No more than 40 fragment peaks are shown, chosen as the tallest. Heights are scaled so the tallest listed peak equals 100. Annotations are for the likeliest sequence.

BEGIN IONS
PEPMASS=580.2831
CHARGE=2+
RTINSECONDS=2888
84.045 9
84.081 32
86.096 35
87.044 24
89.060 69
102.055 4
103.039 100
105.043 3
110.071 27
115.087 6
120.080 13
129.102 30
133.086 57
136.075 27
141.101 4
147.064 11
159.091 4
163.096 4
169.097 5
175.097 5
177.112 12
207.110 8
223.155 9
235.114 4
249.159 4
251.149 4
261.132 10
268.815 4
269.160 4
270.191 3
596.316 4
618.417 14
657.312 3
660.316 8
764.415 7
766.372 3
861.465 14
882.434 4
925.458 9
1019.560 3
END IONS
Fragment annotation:
86.096  imm(L/I)
110.071  imm(H)
120.080  imm(F)
136.075  imm(Y)
207.110  a2
251.149  y2-H2O
269.160  y2
596.316  y5-CH4SO
660.316  y5
861.465  y8-CH4SO
925.458  y8
Best hit: AYPPAPFM(ox)HI (probable)
Modifications: oxidation on M8
Monoisotopic mass: 1158.5532 Da
Explained intensity: 26%
Protein match: Ubiquitin-associated protein 2-like (UBAP2L, Q14157)
Location: 1026-1035
Organism: Homo sapiens
Precursor neutral mass: 1158.552 Da
Order taken from the database: A1-Y2, P3-A5, P6-M8, H9-I10

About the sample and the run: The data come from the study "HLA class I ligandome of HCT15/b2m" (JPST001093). Taxon: Homo sapiens. Take into account that no protease digestion was applied to these peptides. Data were collected on Q Exactive.